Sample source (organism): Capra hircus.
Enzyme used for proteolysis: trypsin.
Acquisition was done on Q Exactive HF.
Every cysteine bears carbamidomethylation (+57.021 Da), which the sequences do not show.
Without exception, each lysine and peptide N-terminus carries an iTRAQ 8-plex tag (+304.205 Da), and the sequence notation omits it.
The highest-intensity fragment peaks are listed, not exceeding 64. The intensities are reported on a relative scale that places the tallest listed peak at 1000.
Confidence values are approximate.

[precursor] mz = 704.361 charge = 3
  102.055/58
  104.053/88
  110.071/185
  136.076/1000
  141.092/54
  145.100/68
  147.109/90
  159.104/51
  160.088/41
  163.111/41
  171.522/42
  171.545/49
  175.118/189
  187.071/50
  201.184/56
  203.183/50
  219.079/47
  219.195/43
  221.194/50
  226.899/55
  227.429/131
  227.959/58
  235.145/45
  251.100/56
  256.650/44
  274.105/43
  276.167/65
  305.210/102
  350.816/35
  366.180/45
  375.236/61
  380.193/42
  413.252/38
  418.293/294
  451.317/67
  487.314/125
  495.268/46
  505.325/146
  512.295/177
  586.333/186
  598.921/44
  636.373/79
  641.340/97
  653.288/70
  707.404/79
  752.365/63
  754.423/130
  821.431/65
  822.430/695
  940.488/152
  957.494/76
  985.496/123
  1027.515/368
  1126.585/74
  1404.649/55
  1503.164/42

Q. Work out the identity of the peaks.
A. y1+ +R (175.118), y2+ +T (276.167), y3+ +V (375.236), y4+ +H (512.295), y4++ (256.650), y5+ +E (641.340), y6+ +L (754.423), y8+ +GE (940.488), y9+ +S (1027.515), y10+ +V (1126.585), y12+ +DY (1404.649), b1+ +I (418.293), b2+ +S (505.325), b3+ +M (636.373), b4+ +A (707.404), b5+ +D (822.430), b6+ +Y (985.496), y4-NH3+ (495.268), b2-H2O+ (487.314), a6+ (957.494), internal AD (187.071), internal SM (219.079), internal SGE (274.105), internal EHV (366.180), internal LEH (380.193), immonium E (102.055), immonium M (104.053), immonium H (110.071), immonium Y (136.076), intact tag (305.210)

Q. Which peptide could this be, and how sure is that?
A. ISMADYVSGELEHVTR [firm, 99%]

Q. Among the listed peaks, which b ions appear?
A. b1, b2, b3, b4, b5 and b6.

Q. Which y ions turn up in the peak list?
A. y1, y2, y3, y4, y5, y6, y8, y9, y10 and y12.

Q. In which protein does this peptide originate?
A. 6-phosphofructokinase type B (PFKL, A0A452DL47), residues 779 to 794 (not unique: other genes encoding it, 5).

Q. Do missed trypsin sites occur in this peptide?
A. No missed cleavages.